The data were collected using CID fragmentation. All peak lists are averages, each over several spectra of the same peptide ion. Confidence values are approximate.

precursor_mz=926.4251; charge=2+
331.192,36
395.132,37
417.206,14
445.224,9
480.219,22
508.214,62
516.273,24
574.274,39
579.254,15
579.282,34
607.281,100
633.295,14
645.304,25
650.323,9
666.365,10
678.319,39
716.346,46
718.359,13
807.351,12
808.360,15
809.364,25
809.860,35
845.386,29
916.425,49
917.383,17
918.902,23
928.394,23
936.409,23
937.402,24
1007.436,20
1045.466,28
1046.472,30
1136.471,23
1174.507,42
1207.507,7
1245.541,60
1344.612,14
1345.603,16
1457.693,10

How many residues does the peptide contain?
Residue count: 17.

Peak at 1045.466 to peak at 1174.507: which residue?
A difference of 129.041 is observed; it matches glutamate (E), residue mass 129.043.

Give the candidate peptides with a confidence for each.
YAC(+57.02)LVAEEAEAADQPSK 0.99

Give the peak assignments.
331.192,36 y3+
395.132,37 b3+
417.206,14 ?
445.224,9 ?
480.219,22 a4+
508.214,62 b4+
516.273,24 ?
574.274,39 y5+
579.254,15 ?
579.282,34 a5+
607.281,100 b5+
633.295,14 ?
645.304,25 y6+
650.323,9 a6+
666.365,10 ?
678.319,39 b6+
716.346,46 y7+
718.359,13 ?
807.351,12 b7+
808.360,15 ?
809.364,25 y15++
809.860,35 y15++ isotope
845.386,29 y8+
916.425,49 y9+
917.383,17 ?
918.902,23 ?
928.394,23 ?
936.409,23 b8+
937.402,24 b8+ isotope
1007.436,20 b9+
1045.466,28 y10+
1046.472,30 y10+ isotope
1136.471,23 b10+
1174.507,42 y11+
1207.507,7 b11+
1245.541,60 y12+
1344.612,14 y13+
1345.603,16 y13+ isotope
1457.693,10 y14+

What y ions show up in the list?
y3, y5, y6, y7, y8, y9, y10, y11, y12, y13, y14 and y15.

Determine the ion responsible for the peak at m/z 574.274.
The signal at m/z 574.274 corresponds to y5+, namely the last 5 residues (DQPSK), charge 1+.

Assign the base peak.
That peak, m/z 607.281, is b5+: the first 5 residues (YACLV), charge 1+.

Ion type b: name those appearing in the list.
b3, b4, b5, b6, b7, b8, b9, b10 and b11.